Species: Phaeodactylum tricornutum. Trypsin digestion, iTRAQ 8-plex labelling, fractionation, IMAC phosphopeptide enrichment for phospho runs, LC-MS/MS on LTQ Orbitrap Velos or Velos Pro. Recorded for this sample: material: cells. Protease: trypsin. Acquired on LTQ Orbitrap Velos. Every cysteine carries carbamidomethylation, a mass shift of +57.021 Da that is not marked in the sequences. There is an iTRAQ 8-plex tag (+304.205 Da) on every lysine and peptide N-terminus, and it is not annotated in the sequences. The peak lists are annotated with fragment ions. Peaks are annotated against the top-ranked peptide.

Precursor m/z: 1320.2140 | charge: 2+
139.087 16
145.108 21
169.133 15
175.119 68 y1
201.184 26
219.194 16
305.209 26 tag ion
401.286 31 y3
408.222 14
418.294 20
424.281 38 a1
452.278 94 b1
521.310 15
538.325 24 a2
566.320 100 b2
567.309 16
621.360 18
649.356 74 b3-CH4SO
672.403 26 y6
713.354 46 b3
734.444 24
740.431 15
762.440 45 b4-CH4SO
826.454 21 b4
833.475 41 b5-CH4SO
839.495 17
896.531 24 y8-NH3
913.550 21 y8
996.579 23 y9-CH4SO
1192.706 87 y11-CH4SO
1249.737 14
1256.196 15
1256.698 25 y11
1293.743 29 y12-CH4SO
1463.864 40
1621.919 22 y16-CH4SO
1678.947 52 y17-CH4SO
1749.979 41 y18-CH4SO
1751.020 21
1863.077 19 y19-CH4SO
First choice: FNM(ox)LAGGTGITPVM(ox)QIAAEILR
Confidence: 90%
Modified residues: oxidation on M3 and oxidation on M14
Formula: C109[13C]7H195N30[15N]O34S2
Precursor mass error: +0.2 ppm
Matched intensity: 75%
Bonds covered: 9 of 21
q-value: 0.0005